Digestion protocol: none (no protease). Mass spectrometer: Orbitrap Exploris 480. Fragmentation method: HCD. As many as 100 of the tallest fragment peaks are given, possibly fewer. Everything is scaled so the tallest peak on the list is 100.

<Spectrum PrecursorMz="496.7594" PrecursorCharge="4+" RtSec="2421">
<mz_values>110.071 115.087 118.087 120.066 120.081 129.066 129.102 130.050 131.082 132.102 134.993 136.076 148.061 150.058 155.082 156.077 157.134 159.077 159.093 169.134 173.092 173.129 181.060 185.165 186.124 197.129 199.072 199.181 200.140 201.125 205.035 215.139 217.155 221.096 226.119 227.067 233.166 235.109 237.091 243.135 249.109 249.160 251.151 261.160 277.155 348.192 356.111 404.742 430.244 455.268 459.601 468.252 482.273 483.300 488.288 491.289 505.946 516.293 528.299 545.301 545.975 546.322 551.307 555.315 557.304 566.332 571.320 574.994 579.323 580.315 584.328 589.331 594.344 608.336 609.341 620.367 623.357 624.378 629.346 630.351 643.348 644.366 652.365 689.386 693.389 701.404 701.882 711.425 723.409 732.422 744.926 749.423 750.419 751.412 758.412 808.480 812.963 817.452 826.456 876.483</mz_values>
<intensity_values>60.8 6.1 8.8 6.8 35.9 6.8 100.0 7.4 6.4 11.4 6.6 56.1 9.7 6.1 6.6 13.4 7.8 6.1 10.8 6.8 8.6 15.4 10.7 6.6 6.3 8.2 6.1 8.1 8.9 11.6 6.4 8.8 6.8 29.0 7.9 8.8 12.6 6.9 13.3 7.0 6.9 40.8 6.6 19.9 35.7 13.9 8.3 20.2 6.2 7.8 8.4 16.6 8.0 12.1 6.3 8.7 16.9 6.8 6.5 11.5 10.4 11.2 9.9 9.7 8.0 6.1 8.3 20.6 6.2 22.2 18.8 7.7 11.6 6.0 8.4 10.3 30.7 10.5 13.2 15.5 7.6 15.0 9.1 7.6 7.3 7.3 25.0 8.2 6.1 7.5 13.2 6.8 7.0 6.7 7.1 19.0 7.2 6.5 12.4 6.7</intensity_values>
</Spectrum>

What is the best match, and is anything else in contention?
1. (pyro)-QDEIIDKSYTPSKIRHA (prob. 99%)

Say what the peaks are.
110.071 (imm(H)) | 136.076 (imm(Y)) | 701.882 (y12++) | 580.315 (y10++) | 404.742 (y7++) | 808.480 (y7) | 505.946 (y13+++) | 468.252 (y12+++) | 644.366 (y11++) | 227.067 (b2) | 356.111 (b3) | 571.320 (y10-H2O++) | 711.425 (y6) | 455.268 (y8++) | 758.412 (y13++) | 749.423 (y13-H2O++) | 199.072 (a2)